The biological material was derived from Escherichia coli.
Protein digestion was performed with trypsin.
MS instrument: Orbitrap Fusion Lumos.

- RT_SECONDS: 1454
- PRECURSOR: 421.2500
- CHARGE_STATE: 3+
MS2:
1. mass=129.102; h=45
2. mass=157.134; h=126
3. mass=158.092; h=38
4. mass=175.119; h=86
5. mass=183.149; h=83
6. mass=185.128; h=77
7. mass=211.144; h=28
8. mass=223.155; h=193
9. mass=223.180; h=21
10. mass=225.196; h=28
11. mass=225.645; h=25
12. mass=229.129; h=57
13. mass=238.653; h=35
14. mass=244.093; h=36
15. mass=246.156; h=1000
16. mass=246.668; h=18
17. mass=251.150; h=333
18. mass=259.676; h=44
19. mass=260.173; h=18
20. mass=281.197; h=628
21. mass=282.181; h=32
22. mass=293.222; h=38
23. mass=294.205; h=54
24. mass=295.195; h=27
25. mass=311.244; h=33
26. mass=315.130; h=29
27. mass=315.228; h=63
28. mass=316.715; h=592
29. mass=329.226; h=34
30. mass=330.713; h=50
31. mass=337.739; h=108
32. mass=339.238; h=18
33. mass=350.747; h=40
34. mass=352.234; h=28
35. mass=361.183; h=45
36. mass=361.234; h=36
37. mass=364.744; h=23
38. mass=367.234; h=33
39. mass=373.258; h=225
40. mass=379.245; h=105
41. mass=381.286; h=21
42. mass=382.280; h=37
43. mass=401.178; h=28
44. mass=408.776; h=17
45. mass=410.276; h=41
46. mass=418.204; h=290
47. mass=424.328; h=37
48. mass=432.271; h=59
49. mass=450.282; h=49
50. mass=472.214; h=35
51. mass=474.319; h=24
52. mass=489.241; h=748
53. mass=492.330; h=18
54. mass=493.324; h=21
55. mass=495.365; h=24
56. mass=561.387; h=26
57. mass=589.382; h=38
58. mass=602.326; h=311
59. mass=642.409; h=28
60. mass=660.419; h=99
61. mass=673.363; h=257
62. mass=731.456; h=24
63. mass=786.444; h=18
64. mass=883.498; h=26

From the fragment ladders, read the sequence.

The precursor appears at m/z 421.2500 with charge 3+; its neutral mass is 1260.728 Da.

Take water plus a proton (19.018) as the start and read the y series from the C-terminus:
y1 175.119: +156.101 = R
y2 246.156: +71.037 = A
y3 361.183: +115.027 = D
y4 418.204: +57.021 = G
y5 489.241: +71.037 = A
y6 602.326: +113.085 = L/I
y7 673.363: +71.037 = A
y8 786.444: +113.081 = L/I
y9 883.498: +97.054 = P
From the last y ion to the whole peptide (MH+): 378.24 = an unassigned stretch

b series from the N-terminal end, starting value H+ (1.007):
b2 251.150: +250.143 = a gap consistent with H + L/I
b3 379.245: +128.095 = K
b5 589.382: +210.137 = a gap consistent with L/I + P
b6 660.419: +71.037 = A

Combined: (250.143 Da)KPLALAGDAR. These steps give only the mass of each gap. L stands for leucine or isoleucine, which have the same mass.

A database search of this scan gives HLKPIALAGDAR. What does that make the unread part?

- HL: calculated 250.143, observed 250.143
Whole peptide: calculated 1260.730 Da, measured 1260.728.

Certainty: 99%
Labelled peaks:
y1: 175.119
y2: 246.156
y3: 361.183
y4: 418.204
y5: 489.241
y6: 602.326
y7: 673.363
y8: 786.444
y9: 883.498
b2: 251.150
b3: 379.245
b4(2+): 238.653
b5: 589.382
b5(2+): 295.195
b6: 660.419
b6(2+): 330.713
y1-17: 158.092
y2-17: 229.129
y4-17: 401.178
y5-17: 472.214
b3-18: 361.234
b6-18: 642.409
a2: 223.155
a5: 561.387
IA-28 internal: 157.134
PI-28 internal: 183.149
IA internal: 185.128
PI internal: 211.144
AGD internal: 244.093
PIA internal: 282.181
AGDA internal: 315.130
LKP internal: 339.238
KPIA internal: 410.276